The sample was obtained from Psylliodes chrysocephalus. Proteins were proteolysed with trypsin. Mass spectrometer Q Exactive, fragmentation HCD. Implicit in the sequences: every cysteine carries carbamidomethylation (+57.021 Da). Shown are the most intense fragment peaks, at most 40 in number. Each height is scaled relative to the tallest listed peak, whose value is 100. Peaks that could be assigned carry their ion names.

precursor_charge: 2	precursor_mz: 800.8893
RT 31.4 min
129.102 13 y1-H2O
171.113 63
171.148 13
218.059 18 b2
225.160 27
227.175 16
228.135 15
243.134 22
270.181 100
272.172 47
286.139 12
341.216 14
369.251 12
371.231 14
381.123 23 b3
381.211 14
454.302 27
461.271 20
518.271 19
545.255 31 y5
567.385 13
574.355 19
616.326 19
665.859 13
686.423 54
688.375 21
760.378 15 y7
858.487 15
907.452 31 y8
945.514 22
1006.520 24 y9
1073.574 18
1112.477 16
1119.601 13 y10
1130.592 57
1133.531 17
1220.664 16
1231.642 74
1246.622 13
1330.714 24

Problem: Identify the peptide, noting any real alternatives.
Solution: {"CGYTLVFSKPGDEK": "secure"}

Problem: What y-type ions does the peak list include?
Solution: y5, y7, y8, y9 and y10.

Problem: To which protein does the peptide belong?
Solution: Ubiquitin-ribosomal protein eS31 fusion protein (PSYICH_LOCUS10367, A0A9P0D404), residues 144 to 157.

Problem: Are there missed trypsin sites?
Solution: No, none.

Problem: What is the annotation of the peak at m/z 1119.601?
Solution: That's y10 at m/z 1119.601, in other words the last 10 residues (LVFSKPGDEK), charge 1+.